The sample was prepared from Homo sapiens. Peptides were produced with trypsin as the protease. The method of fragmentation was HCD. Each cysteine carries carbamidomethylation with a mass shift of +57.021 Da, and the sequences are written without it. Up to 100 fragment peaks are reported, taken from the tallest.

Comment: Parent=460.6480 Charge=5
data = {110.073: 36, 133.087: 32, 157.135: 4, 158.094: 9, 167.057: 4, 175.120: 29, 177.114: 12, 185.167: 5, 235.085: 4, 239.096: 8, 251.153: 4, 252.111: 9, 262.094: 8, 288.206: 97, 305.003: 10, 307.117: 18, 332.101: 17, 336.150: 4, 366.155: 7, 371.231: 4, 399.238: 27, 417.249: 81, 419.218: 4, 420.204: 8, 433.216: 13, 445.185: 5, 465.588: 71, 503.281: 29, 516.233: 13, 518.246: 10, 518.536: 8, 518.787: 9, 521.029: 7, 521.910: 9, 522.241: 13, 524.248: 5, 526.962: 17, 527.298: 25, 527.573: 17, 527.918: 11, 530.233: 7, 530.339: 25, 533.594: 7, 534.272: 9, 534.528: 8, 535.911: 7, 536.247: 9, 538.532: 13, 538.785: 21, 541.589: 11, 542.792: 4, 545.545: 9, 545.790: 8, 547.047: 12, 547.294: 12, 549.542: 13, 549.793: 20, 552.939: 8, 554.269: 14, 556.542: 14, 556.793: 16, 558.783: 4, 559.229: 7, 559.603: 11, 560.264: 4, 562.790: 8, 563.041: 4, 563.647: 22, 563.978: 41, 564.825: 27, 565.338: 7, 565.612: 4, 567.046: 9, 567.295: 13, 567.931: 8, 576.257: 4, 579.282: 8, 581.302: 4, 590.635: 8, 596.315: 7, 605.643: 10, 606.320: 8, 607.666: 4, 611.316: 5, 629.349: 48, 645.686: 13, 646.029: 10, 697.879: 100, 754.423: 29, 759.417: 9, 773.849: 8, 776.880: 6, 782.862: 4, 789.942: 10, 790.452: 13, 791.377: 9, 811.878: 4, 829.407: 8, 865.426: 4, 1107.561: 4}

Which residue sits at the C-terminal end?
It is arginine (R).

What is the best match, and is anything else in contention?
NNHLNQAIHEEREAIIELR (near certain, 99%)

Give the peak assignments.
175.120: y1 +R
288.206: y2 +L
417.249: y3 +E
530.339: y4 +I
564.825: y9²⁺
629.349: y10²⁺ +E
697.879: y11²⁺ +H
465.588: y11³⁺
754.423: y12²⁺ +I
503.281: y12³⁺
789.942: y13²⁺ +A
526.962: y13³⁺
607.666: y15³⁺ +NQ
366.155: b3 +NNH
552.939: b14³⁺
590.635: b15³⁺ +I
158.094: y1-NH3
399.238: y3-H2O
576.257: b5-NH3
251.153: internal HL
252.111: internal NH
110.073: H immonium
527.298: y13³⁺ isotope

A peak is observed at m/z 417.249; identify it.
Peak m/z 417.249 -> y3: the last 3 residues (ELR), charge 1+.